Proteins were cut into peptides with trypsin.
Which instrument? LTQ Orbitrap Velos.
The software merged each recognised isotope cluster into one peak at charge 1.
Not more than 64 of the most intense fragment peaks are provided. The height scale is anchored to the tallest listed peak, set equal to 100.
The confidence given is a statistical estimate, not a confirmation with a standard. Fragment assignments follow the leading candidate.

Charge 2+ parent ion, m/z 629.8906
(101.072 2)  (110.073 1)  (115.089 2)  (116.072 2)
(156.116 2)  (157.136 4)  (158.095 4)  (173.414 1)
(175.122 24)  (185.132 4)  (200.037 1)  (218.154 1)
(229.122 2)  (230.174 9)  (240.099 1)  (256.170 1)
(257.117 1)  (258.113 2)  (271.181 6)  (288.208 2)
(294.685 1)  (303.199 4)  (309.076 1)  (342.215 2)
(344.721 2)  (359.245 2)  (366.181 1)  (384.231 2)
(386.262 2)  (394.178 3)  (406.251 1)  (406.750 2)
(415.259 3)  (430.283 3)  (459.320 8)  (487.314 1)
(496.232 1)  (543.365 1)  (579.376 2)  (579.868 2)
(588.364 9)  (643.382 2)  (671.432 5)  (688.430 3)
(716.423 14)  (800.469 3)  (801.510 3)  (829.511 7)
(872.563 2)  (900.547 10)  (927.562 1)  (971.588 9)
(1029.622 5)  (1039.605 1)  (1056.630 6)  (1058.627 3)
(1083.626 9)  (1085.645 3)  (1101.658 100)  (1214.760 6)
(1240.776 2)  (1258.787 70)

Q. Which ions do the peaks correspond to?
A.
ion	m/z
y1	175.12
y2	288.21
y3	359.25
y4	430.28
y5	543.37
y6	671.43
y7	800.47
y8^2	579.38
b2	459.32
b3	588.36
b4	716.42
b5	829.51
b5^2	415.26
b6	900.55
b7	971.59
y1-NH3	158.10
y2-NH3	271.18
y3-NH3	342.22
b5-H2O^2	406.25
b5-NH3^2	406.75
a4	688.43
a5	801.51
prec	1258.79
internal LAA	256.17
internal QLAA	384.23
imm(Q)	101.07
tag ion	230.17

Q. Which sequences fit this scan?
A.
- TK[TMT6plex]EQLAALR | 0.99

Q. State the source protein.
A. ATPase inhibitor, mitochondrial (Atp5if1, O35143), residues 63 to 71.

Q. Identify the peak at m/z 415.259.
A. The m/z 415.259 peak is b5^2, meaning the first 5 residues (TKEQL), charge 2+.